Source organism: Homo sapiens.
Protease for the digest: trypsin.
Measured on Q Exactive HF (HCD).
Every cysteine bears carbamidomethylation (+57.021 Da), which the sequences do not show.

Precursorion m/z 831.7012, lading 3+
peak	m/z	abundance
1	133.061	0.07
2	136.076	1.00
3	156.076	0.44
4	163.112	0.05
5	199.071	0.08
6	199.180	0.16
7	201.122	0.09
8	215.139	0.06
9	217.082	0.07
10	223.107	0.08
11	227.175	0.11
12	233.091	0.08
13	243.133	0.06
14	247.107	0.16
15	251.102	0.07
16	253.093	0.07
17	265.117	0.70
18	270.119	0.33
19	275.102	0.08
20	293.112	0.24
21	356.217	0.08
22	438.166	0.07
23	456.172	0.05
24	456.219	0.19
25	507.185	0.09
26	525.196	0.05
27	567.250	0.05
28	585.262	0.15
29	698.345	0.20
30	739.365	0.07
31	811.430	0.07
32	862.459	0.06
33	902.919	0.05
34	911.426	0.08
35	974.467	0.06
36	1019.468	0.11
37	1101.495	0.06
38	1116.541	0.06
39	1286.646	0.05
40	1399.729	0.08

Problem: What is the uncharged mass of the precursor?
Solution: 2492.082 Da, i.e. (m/z − 1.00728) × 3.

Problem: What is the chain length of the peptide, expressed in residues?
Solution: 21 amino acid residues.

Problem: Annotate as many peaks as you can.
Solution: y1 (156.076); y2 (270.119); y4 (456.219); y5 (585.262); y6 (698.345); y7 (811.430); y12²⁺ (739.365); y16²⁺ (911.426); y18²⁺ (1019.468); b2 (293.112); b3 (456.172); y2-NH3 (253.093); y5-H2O (567.250); y16-NH3²⁺ (902.919); b2-H2O (275.102); b3-H2O (438.166); b4-H2O (525.196); a2 (265.117); internal-SE-H2O (199.071); internal-IL-CO (199.180); internal-LE-CO (215.139); internal-SE (217.082); internal-YS-CO (223.107); internal-IL (227.175); internal-YS-H2O (233.091); internal-LE (243.133); internal-YS (251.102); internal-ILE (356.217); Y immonium (136.076)

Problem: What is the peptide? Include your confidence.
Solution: EYYSEADASHCIQQILESVNH
Confidence: confident, 99%
Close rivals: none found

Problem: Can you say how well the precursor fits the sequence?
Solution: Using the theoretical m/z of 831.7044, one obtains an error of -3.9 ppm.

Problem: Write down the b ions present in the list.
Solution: b2 and b3.